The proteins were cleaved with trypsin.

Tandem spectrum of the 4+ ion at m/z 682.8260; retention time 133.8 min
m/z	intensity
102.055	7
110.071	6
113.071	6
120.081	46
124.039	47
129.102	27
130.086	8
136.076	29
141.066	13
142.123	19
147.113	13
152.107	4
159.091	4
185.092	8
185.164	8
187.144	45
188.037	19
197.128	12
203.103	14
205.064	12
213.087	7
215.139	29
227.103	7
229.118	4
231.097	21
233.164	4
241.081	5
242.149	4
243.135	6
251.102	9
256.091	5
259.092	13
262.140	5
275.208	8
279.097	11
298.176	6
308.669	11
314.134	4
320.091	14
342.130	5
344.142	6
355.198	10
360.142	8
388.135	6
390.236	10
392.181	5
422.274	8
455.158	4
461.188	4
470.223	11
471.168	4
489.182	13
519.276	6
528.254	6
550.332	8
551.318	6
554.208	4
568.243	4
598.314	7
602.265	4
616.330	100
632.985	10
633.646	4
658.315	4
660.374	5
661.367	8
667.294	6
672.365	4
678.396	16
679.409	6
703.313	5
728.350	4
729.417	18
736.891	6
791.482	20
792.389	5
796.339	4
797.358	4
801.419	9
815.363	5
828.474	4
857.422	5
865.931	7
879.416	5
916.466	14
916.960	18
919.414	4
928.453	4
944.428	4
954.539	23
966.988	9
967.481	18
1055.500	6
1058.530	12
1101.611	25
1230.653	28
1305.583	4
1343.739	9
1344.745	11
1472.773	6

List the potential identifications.
GM[Oxidation]DYLFSQHDLSFLDDVIPEKDK (prob. 99%)

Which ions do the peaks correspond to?
102.055 (Imm-E) | 110.071 (Imm-H) | 120.081 (Imm-F) | 129.102 (y1-18) | 130.086 (y1-17) | 136.076 (Imm-Y) | 141.066 (b2-64) | 147.113 (y1) | 205.064 (b2) | 256.091 (b3-64) | 262.140 (y2) | 308.669 (y5^2) | 320.091 (b3) | 355.198 (int. PEK) | 390.236 (y3) | 392.181 (int. DYL) | 470.223 (int. PEKD) | 519.276 (y4) | 598.314 (y5-18) | 616.330 (y5) | 633.646 (y16^3) | 729.417 (y6) | 828.474 (y7) | 1058.530 (y9)
Probably mixed in: ITTEEEIEFYIQQFKK (3+, m/z 682.69): 215.139 (b2) | 275.208 (y2) | 422.274 (y3) | 550.332 (y4) | 678.396 (y5) | 703.313 (b6) | 791.482 (y6) | 954.539 (y7) | 1101.611 (y8) | 1230.653 (y9) | 1343.739 (y10) | 1472.773 (y11)